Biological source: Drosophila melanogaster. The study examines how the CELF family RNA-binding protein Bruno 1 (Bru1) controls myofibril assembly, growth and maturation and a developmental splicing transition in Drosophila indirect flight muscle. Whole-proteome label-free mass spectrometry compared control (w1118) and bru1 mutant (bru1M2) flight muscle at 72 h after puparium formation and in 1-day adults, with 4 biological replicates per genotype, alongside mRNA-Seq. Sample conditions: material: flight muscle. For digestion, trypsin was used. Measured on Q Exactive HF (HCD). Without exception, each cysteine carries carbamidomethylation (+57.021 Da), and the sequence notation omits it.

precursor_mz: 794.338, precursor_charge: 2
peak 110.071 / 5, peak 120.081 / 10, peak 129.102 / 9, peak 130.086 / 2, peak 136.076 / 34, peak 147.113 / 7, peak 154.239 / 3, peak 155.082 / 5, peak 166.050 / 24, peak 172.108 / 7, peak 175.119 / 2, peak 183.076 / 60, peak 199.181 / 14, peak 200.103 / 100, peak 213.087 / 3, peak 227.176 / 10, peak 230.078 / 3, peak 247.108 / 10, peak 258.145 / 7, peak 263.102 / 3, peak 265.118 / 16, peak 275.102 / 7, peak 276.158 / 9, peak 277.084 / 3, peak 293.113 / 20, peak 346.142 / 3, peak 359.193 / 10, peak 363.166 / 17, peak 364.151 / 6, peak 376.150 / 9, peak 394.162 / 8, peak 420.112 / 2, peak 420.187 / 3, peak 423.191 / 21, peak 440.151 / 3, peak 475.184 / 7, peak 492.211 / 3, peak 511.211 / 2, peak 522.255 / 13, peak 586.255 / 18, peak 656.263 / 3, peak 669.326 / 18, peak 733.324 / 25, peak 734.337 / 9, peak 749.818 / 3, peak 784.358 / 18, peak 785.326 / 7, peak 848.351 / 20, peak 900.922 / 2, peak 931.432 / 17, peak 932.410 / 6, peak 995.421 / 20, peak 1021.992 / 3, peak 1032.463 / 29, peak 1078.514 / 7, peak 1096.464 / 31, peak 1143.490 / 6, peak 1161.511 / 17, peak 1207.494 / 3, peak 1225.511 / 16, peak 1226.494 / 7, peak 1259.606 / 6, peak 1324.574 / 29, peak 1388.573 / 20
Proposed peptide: AQYETFDFYM[Oxidation]EK (confidence 99%)
Modified residues: oxidation on M10
Chemical formula: C73H98N14O24S
Theoretical neutral mass: 1586.6599 Da
Intensity explained: 81%
Bonds covered: 10 of 11
Measured neutral mass: 1586.661 Da
Order taken from the database: A1-Q2
Peak assignments: 147.113 (y1), 276.158 (y2), 423.191 (y3), 586.255 (y4), 733.324 (y5), 848.351 (y6), 995.421 (y7), 1096.464 (y8), 1225.511 (y9), 1388.573 (y10), 200.103 (b2), 363.166 (b3), 492.211 (b4), 129.102 (y1-18), 130.086 (y1-17), 258.145 (y2-18), 359.193 (y3-64), 522.255 (y4-64), 669.326 (y5-64), 784.358 (y6-64), 1032.463 (y8-64), 1161.511 (y9-64), 1207.494 (y9-18), 1324.574 (y10-64), 749.818 (y11-18^2), 183.076 (b2-17), 346.142 (b3-17), 475.184 (b4-17), 172.108 (a2), 785.326 (precursor-18^2), 263.102 (internal-FD), 265.118 (internal-YE-28), 275.102 (internal-YE-18), 277.084 (internal-M[Oxidation]E), 293.113 (internal-YE), 364.151 (internal-TFD), 376.150 (internal-YET-18), 394.162 (internal-YET), 440.151 (internal-YM[Oxidation]E), 120.081 (immonium F), 136.076 (immonium Y)